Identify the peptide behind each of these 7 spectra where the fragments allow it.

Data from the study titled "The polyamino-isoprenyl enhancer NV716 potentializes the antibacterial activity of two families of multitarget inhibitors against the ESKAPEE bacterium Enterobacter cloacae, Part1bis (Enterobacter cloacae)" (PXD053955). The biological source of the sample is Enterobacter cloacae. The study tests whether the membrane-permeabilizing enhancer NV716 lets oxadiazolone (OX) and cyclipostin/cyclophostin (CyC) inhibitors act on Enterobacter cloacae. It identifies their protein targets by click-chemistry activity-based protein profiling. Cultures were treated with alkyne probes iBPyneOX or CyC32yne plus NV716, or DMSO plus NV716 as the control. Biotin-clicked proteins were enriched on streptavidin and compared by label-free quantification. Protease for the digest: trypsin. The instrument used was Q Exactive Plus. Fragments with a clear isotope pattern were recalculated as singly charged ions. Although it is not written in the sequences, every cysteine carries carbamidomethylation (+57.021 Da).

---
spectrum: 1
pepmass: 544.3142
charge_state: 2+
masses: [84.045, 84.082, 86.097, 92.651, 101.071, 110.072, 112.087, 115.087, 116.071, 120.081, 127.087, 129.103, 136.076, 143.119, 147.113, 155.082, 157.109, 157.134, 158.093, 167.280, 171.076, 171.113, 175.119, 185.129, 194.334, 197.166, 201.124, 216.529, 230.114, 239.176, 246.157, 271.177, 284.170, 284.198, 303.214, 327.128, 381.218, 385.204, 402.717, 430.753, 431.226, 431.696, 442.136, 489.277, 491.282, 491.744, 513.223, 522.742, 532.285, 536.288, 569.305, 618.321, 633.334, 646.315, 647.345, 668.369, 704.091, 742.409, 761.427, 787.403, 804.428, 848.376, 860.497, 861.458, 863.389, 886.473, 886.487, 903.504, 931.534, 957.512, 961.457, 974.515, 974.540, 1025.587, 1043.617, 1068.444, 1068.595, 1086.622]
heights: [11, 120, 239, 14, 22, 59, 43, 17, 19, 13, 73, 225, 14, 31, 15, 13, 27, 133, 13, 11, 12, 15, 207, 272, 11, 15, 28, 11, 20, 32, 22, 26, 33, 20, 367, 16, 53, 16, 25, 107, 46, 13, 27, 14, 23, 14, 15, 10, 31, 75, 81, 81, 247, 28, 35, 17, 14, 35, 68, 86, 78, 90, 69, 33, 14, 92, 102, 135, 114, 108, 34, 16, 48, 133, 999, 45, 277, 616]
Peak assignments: 175.119 = y1 +R, 303.214 = y2 +K, 532.285 = y4 +ND, 633.334 = y5 +T, 804.428 = y6 +K[+43.0058], 402.717 = y6++, 903.504 = y7 +V, 974.540 = y8 +A, 185.129 = b2 +IA, 284.198 = b3 +V, 157.109 = y1-H2O, 158.093 = y1-NH3, 787.403 = y6-NH3, 886.473 = y7-NH3, 957.512 = y8-NH3, 157.134 = a2, 84.082 = immonium K-NH3, 86.097 = immonium L/I, 112.087 = immonium R-NH3
Suggested sequence: IAVK[+43.0058]TNDKR, probability 90%
Mods: carbamylation on K4 | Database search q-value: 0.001

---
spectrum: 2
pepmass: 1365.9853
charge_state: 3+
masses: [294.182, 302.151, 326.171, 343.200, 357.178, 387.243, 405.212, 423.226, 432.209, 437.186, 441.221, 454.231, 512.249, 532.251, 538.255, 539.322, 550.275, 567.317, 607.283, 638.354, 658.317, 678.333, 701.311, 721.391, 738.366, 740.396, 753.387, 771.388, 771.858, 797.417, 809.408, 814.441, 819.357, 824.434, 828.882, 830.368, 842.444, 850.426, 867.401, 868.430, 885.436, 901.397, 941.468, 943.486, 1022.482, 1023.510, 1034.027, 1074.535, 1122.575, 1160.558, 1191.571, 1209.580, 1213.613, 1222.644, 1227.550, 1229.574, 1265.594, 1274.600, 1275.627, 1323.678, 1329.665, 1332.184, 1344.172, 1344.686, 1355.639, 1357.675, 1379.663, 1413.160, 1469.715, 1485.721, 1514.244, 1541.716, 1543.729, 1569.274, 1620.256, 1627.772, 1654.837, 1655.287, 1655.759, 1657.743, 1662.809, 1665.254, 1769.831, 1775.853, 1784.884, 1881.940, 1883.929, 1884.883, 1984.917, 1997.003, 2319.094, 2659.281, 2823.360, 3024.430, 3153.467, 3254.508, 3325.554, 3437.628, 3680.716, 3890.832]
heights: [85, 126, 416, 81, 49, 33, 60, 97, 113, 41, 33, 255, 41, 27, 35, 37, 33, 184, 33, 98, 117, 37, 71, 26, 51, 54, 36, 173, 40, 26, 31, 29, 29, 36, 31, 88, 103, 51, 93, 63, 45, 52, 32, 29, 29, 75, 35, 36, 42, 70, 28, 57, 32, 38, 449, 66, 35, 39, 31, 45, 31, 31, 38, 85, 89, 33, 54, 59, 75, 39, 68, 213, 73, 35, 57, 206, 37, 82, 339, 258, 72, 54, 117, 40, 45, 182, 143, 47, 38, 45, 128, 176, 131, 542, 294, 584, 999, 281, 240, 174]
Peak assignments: 294.182 = y2 +FK, 423.226 = y3 +E, 538.255 = y4 +D, 701.311 = y5 +Y, 830.368 = y6 +E, 901.397 = y7 +A, 1227.550 = y10 +PTQ, 1355.639 = y11 +K, 678.333 = y11++, 1541.716 = y13 +GE, 1655.759 = y14 +N, 1881.940 = y16 +LL, 941.468 = y16++, 2659.281 = y22, 1662.809 = y28++, 3437.628 = y29 +L, 3680.716 = y31 +DQ, 3890.832 = y33 +PI, 302.151 = b3 +GFP, 658.317 = b6 +IDQ, 842.444 = b8 +LA, 943.486 = b9 +T, 405.212 = y3-H2O, 512.249 = b5-H2O, 753.387 = b7-H2O, 824.434 = b8-H2O, 326.171 = PID internal, 357.178 = IDQ internal, 437.186 = CYI internal, 454.231 = PIDQ internal, 550.275 = CYIL internal, 567.317 = PIDQL internal, 638.354 = PIDQLA internal
Suggested sequence: GFPIDQLATESNYLEVCYILLNGEKPTQAEYDEFK selected as M+1, probability 80% / GFPIDQLATESNYLEVCYILLNGEKPTQAQ[+0.9840]YDEFK selected as M+1, probability 10%

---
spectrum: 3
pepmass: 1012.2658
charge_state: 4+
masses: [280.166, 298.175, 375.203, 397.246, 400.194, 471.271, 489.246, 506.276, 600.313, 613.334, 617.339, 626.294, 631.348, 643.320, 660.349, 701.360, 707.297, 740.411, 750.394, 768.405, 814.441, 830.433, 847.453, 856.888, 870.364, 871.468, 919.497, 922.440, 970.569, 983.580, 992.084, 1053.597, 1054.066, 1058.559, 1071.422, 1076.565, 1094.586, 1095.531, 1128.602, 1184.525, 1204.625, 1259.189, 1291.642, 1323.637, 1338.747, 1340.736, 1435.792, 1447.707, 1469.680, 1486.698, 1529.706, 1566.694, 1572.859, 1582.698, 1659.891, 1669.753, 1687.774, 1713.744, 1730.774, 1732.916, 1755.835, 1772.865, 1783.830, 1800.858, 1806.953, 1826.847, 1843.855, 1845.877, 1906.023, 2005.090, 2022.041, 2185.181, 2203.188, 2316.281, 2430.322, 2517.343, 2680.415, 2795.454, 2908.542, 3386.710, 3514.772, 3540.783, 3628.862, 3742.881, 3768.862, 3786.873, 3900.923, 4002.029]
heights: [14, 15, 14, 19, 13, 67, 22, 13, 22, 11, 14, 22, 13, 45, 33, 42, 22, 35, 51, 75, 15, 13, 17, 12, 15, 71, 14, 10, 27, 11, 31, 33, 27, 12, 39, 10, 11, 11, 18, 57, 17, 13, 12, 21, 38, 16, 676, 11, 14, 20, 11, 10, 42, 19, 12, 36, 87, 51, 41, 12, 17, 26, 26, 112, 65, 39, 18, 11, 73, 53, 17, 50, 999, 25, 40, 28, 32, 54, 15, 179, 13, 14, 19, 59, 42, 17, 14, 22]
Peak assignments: 471.271 = y4, 600.313 = y5 +E, 701.360 = y6 +T, 814.441 = y7 +L, 871.468 = y8 +G, 1128.602 = y11 +GTV, 1338.747 = y13 +PI, 1435.792 = y14 +P, 1572.859 = y15 +H, 1659.891 = y16 +S, 1806.953 = y17 +F, 1906.023 = y18 +V, 2005.090 = y19 +V, 2203.188 = y21 +PT, 2316.281 = y22 +I, 2430.322 = y23 +N, 2517.343 = y24 +S, 1259.189 = y24++, 2680.415 = y25 +Y, 2795.454 = y26 +D, 2908.542 = y27 +L, 3386.710 = y31, 375.203 = b3 +LFN, 489.246 = b4 +N, 660.349 = b5 +K[+43.0058], 1529.706 = b12, 1730.774 = b14 +SN, 1843.855 = b15 +I, 922.440 = b15++, 2185.181 = y21-H2O, 3540.783 = y32-NH3, 3768.862 = y34-NH3, 643.320 = b5-NH3, 1713.744 = b14-NH3, 856.888 = b14-H2O++, 1826.847 = b15-NH3, 280.166 = PTV-H2O internal, 298.175 = PTV internal, 397.246 = PTVV internal, 400.194 = NNK[+43.0058] internal, 631.348 = PTVVFS internal, 707.297 = PDEHLD internal
Suggested sequence: LFNNK[+43.0058]PDEHLDYSNIPTVVFSHPPIGTVGLTEPQAR, probability 90%
Mods: carbamylation on K5 | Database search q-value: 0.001

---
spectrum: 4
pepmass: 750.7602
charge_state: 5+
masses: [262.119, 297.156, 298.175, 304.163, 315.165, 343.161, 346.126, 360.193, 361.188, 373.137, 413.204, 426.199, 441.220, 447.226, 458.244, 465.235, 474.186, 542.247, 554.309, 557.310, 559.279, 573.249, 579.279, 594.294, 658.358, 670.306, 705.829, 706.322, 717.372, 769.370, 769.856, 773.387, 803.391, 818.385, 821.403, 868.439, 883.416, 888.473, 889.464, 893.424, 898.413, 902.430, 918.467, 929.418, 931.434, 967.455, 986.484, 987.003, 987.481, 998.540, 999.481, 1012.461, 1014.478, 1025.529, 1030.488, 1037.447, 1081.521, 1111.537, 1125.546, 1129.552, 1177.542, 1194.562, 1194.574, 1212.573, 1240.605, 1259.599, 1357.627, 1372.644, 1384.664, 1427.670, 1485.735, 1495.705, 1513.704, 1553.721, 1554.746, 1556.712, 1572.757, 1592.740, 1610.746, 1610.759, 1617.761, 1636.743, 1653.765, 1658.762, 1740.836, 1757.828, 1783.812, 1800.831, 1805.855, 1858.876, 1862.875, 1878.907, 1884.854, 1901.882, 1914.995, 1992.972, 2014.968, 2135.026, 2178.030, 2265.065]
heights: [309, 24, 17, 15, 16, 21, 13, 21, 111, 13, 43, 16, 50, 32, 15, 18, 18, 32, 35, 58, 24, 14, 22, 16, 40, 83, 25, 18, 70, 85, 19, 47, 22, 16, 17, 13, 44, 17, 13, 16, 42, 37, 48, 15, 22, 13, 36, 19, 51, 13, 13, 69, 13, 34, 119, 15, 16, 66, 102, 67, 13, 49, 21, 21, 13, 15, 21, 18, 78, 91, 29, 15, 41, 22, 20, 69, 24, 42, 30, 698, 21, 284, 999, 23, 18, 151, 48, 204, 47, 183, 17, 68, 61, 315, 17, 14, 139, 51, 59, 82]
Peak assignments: 304.163 = y2 +ER, 441.220 = y3 +H, 554.309 = y4 +L, 717.372 = y5 +Y, 888.473 = y6 +K[+43.0058], 1025.529 = y7 +H, 1427.670 = y11, 1556.712 = y12 +E, 1653.765 = y13 +P, 1800.831 = y14 +F, 1901.882 = y15 +T, 2014.968 = y16 +I, 2178.030 = y17 +Y, 2265.065 = y18 +S, 262.119 = b2 +FN, 361.188 = b3 +V, 458.244 = b4 +P, 557.310 = b5 +V, 658.358 = b6 +T, 773.387 = b7 +D, 902.430 = b8 +E, 1030.488 = b9 +Q, 1129.552 = b10 +V, 1372.644 = b12 +EN, 1485.735 = b13 +L, 1572.757 = b14 +S, 705.829 = y11-NH3++, 769.856 = y12-H2O++, 1636.743 = y13-NH3, 818.385 = y13-H2O++, 1783.812 = y14-NH3, 1884.854 = y15-NH3, 999.481 = y16-NH3++, 1111.537 = b10-H2O, 1554.746 = b14-H2O, 297.156 = NLS-H2O internal, 298.175 = PVT internal, 315.165 = NLS internal, 343.161 = VEN internal, 346.126 = TDE internal, 373.137 = DEQ internal, 413.204 = PVTD internal, 465.235 = SYIT internal, 474.186 = TDEQ internal, 542.247 = PVTDE internal, 670.306 = PVTDEQ internal
Suggested sequence: FNVPVTDEQVENLSYITFPEGSEEHK[+43.0058]YLHER, probability 90%
Mods: carbamylation on K26 | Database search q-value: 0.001

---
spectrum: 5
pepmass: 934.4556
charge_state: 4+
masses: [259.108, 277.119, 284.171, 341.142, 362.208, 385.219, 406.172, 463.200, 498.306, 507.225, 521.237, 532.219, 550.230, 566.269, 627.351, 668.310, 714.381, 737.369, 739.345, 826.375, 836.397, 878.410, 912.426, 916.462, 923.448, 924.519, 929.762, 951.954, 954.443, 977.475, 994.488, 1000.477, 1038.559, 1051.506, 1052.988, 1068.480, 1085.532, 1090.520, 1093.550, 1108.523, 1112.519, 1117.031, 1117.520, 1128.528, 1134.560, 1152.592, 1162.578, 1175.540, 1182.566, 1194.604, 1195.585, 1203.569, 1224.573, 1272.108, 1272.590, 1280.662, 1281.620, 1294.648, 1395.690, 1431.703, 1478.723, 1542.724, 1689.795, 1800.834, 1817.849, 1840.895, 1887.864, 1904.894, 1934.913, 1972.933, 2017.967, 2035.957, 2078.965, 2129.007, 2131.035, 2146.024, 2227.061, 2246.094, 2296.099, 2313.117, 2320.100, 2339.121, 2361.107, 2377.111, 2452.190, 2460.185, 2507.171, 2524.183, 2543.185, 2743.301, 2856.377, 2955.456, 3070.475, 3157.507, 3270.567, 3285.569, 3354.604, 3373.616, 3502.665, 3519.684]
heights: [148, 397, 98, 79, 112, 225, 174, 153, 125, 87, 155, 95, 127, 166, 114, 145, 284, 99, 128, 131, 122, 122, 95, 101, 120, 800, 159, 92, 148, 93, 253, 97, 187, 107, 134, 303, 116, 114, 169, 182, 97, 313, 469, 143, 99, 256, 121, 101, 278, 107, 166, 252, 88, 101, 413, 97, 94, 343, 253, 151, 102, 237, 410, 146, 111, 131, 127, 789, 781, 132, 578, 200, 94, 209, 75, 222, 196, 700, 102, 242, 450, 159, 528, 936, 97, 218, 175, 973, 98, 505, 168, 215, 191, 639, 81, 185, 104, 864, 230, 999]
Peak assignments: 521.237 = y4, 668.310 = y5 +F, 739.345 = y6 +A, 826.375 = y7 +S, 954.443 = y8 +Q, 1068.480 = y9 +N, 1294.648 = y11 +LL, 1431.703 = y12 +H, 1934.913 = y16, 2035.957 = y17 +T, 2246.094 = y19 +PL, 1203.569 = y20++ +C, 2543.185 = y21 +H, 1272.108 = y21++, 2743.301 = y23 +SL, 2856.377 = y24 +I, 2955.456 = y25 +V, 3070.475 = y26 +D, 3157.507 = y27 +S, 3285.569 = y28 +Q, 3519.684 = y30 +FS, 362.208 = b3 +TLF, 2017.967 = y17-H2O, 2131.035 = y18-H2O, 3354.604 = y29-H2O, 3502.665 = y30-NH3
Suggested sequence: TLFSQSDVISLHCPLTPENYHLLNQSAFDQMK selected as M+1, probability 99%
Mods: only the fixed ones | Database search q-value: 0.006

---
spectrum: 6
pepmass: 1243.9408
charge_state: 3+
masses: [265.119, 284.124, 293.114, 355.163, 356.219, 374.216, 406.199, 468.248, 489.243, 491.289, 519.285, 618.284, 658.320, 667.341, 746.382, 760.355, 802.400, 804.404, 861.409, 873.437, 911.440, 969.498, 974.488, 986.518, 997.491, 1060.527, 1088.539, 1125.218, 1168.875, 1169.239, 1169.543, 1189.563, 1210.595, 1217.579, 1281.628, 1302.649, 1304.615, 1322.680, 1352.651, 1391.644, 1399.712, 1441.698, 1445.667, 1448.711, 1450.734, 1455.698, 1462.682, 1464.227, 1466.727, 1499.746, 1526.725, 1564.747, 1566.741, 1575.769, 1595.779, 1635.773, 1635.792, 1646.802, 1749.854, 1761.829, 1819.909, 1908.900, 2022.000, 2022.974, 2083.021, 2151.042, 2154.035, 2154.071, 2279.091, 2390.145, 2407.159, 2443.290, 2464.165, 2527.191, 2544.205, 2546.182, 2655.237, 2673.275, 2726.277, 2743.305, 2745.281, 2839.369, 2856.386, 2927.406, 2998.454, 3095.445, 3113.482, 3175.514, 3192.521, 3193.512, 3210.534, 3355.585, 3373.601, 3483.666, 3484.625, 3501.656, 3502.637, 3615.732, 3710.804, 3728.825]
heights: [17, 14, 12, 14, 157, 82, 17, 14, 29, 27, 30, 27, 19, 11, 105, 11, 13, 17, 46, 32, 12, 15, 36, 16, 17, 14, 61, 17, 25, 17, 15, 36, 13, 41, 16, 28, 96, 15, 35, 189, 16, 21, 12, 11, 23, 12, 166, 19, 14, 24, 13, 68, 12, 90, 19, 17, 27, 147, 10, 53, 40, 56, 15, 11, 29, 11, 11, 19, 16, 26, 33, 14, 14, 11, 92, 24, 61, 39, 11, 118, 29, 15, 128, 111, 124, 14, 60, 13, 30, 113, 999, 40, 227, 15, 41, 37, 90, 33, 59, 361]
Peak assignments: 374.216 = y3 +AQR, 489.243 = y4 +D, 618.284 = y5 +E, 746.382 = y6 +K, 861.409 = y7 +D, 974.488 = y8 +L, 1088.539 = y9 +N, 1217.579 = y10 +E, 1304.615 = y11 +S, 1391.644 = y12 +S, 1462.682 = y13 +A, 1575.769 = y14 +L, 1646.802 = y15 +A, 1761.829 = y16 +D, 1908.900 = y17 +F, 2022.000 = y18 +L, 2151.042 = y19 +E, 2279.091 = y20 +Q, 2407.159 = y21 +Q, 2544.205 = y22 +H, 2743.305 = y24 +AQ, 2856.386 = y25 +L, 2927.406 = y26 +A, 1464.227 = y26++, 2998.454 = y27 +A, 1499.746 = y27++, 3113.482 = y28 +D, 3210.534 = y29 +P, 3373.601 = y30 +Y, 3502.637 = y31 +E, 3615.732 = y32 +L, 356.219 = b3 +LLE, 519.285 = b4 +Y, 802.400 = b7 +PDA, 873.437 = b8 +A, 986.518 = b9 +L, 1322.680 = b12 +AQH, 1450.734 = b13 +Q, 2083.021 = b18, 2154.035 = b19 +A, 3355.585 = b30, 1445.667 = y13-NH3, 2390.145 = y21-NH3, 2527.191 = y22-NH3, 2655.237 = y23-NH3, 2726.277 = y24-NH3, 2839.369 = y25-NH3, 1455.698 = y26-NH3++, 3095.445 = y28-H2O, 3192.521 = y29-H2O, 3193.512 = y29-NH3, 3484.625 = y31-H2O, 491.289 = a4, 3728.825 = prec, 265.119 = EY-CO internal, 284.124 = PDA internal, 293.114 = EY internal, 355.163 = PDAA internal, 406.199 = LEY internal, 468.248 = PDAAL internal
Suggested sequence: LLEYPDAALAQHQQELFDALASSENLDKEDAQR selected as M+1, probability 99%
Mods: none | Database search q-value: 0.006

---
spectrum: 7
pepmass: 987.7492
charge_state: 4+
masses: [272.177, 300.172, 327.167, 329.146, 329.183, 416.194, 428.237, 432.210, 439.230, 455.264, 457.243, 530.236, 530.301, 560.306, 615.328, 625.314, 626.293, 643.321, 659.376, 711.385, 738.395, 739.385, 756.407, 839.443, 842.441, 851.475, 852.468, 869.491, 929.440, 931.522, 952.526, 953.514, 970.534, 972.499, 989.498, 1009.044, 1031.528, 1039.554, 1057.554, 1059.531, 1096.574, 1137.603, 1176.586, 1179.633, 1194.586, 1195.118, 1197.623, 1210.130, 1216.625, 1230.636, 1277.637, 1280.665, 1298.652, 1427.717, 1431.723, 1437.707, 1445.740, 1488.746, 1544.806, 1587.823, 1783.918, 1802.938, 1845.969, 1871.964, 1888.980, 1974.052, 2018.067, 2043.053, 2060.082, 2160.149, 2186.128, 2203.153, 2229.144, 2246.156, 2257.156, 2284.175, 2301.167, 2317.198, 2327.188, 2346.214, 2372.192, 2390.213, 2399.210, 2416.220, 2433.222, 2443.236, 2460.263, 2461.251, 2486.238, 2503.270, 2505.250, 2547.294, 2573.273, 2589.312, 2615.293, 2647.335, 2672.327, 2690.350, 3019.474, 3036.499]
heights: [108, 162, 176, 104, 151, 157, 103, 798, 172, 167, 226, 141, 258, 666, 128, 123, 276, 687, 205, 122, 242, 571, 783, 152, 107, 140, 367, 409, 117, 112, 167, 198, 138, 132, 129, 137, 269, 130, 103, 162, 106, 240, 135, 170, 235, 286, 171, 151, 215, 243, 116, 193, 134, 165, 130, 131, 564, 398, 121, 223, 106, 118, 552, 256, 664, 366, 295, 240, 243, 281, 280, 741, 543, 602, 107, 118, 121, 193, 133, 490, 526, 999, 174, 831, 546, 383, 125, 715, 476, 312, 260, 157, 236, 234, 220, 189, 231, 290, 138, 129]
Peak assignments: no ion series assigned
Suggested sequence: none found